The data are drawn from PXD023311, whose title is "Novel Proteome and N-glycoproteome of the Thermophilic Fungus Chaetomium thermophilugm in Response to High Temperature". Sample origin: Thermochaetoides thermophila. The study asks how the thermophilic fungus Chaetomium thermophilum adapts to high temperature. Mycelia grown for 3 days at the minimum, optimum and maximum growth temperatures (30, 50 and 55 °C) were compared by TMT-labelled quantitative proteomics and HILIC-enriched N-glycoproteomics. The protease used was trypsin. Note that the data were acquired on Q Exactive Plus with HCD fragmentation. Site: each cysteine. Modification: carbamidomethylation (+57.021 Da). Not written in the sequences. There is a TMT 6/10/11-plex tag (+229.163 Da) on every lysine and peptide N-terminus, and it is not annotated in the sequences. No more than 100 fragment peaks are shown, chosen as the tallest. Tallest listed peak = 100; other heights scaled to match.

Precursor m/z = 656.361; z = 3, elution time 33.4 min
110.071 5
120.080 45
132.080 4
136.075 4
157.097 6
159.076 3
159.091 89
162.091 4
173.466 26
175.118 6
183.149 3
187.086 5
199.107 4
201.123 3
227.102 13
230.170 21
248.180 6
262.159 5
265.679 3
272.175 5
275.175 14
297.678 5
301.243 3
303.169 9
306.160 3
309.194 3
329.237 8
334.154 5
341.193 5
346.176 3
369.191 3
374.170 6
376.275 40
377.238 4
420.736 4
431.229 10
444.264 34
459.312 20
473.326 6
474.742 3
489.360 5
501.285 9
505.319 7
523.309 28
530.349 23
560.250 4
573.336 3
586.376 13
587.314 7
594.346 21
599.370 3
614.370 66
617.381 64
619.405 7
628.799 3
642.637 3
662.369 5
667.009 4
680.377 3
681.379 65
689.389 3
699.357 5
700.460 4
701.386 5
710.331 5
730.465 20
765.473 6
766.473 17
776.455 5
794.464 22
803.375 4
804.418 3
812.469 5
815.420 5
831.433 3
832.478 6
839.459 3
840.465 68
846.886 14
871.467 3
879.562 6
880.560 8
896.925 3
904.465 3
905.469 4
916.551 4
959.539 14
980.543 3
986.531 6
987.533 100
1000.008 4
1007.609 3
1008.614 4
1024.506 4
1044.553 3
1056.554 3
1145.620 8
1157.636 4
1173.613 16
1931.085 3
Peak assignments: b7 (987.53); immonium W (159.09); b6 (840.47); b4 (614.37); y4 (681.38); y4-64 (617.38); immonium F (120.08); y1 (376.28); b2 (444.26); y2 (523.31); y3-64 (530.35); y5 (794.46); cleaved tag (230.17); y3 (594.35); y2-64 (459.31); y5-64 (730.47); b8 (1173.61); a7 (959.54); internal PE (227.10); a4 (586.38); b3 (501.29); b1 (329.24); a8 (1145.62); internal PEF (374.17); y3^2+ (297.68); internal FW (334.15); a6 (812.47); y5-18 (776.46); y4^2+ (341.19); y2^2+ (262.16); internal PEFW (560.25); internal PE-28 (199.11); y6 (980.54); internal SA (159.08); internal FW-28 (306.16); y4-64^2+ (309.19); y3-64^2+ (265.68); a1 (301.24); internal LS (201.12)
Top hit: VN(deam)GIPEFWLSAM(ox)K (0.99)
Calculated mass: 1966.0640 Da; Explained intensity: 73%; Bonds covered: 11 of 12; Precursor neutral mass: 1966.061 Da; Order not fixed by the main ion series: P5-E6